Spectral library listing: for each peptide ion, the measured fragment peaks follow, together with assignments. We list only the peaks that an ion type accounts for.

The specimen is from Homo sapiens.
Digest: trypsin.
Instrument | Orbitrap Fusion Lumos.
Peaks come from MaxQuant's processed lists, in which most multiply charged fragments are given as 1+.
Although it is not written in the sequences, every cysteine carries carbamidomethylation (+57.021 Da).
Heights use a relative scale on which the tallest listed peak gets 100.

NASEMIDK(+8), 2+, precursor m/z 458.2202
(137.117, 25) (y1-H2O)
(155.127, 13) (y1)
(158.093, 50) (a2)
(186.088, 21) (b2)
(270.155, 32) (y2)
(348.123, 14) (int(SEM))
(383.240, 20) (y3)
(514.283, 24) (y4)
(625.314, 7) (y5-H2O)
(643.326, 22) (y5)
(730.358, 100) (y6)
(801.396, 22) (y7)
Posterior probability: 0.99

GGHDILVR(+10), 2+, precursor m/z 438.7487
(110.071, 39) (H immonium)
(185.127, 33) (y1)
(252.109, 19) (b3)
(367.136, 18) (b4)
(397.280, 21) (y3)
(510.364, 31) (y4)
(607.380, 11) (y5-H2O)
(625.392, 100) (y5)
(762.451, 85) (y6)
(819.473, 17) (y7)
Posterior probability: 0.99

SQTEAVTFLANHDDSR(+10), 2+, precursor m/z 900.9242
(110.071, 7) (H immonium)
(216.098, 17) (b2)
(272.159, 24) (y2)
(299.136, 7) (b3-H2O)
(302.134, 4) (int(TEA))
(428.180, 12) (b4-H2O)
(499.215, 11) (b5-H2O)
(517.225, 5) (b5)
(639.271, 9) (y5)
(753.318, 19) (y6)
(824.352, 32) (y7)
(937.438, 26) (y8)
(1084.505, 37) (y9)
(1167.538, 6) (y10-H2O)
(1185.554, 100) (y10)
(1284.620, 51) (y11)
(1355.659, 22) (y12)
(1529.685, 6) (b14)
(1585.747, 16) (y14)
Posterior probability: 0.99

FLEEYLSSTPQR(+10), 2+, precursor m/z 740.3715
(120.081, 16) (F immonium)
(136.076, 12) (Y immonium)
(185.127, 8) (y1)
(233.165, 57) (a2)
(261.160, 28) (b2)
(286.140, 9) (int(STP))
(390.204, 10) (b3)
(410.239, 23) (y3)
(422.158, 12) (int(EEY))
(511.286, 11) (y4)
(519.247, 17) (b4)
(685.352, 96) (y6)
(798.435, 72) (y7)
(961.498, 59) (y8)
(1090.542, 47) (y9)
(1201.575, 9) (y10-H2O)
(1219.584, 100) (y10)
Posterior probability: 0.99